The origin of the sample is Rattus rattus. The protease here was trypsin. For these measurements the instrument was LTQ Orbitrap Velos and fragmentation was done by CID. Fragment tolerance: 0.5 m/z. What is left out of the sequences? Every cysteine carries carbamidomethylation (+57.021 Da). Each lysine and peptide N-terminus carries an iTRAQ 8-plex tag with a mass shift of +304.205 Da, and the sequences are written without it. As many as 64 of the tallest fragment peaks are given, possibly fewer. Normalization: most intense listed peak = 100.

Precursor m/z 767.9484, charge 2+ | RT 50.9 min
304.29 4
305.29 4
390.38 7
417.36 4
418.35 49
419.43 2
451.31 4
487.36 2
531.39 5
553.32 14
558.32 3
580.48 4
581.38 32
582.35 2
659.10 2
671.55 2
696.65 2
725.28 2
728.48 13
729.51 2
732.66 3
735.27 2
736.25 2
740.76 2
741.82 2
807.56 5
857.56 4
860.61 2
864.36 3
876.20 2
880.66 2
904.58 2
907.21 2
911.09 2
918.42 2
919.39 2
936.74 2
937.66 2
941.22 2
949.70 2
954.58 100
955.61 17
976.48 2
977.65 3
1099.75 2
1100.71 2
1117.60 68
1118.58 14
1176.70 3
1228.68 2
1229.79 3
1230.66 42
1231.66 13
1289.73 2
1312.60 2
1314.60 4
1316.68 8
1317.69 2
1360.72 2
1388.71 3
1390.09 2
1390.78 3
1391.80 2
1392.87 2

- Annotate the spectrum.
  390.38 a1; 418.35 b1; 419.43 b1 iso1; 487.36 y4; 553.32 a2; 558.32 y5; 581.38 b2; 582.35 b2 iso1; 671.55 y6; 728.48 y7; 729.51 y7 iso1; 807.56 b4; 857.56 y8; 937.66 y9-NH3; 954.58 y9; 955.61 y9 iso1; 977.65 b6; 1100.71 y10-NH3; 1117.60 y10; 1118.58 y10 iso1; 1176.70 b8; 1289.73 b9

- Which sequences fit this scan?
  LYPEGLAQLAR
How sure: high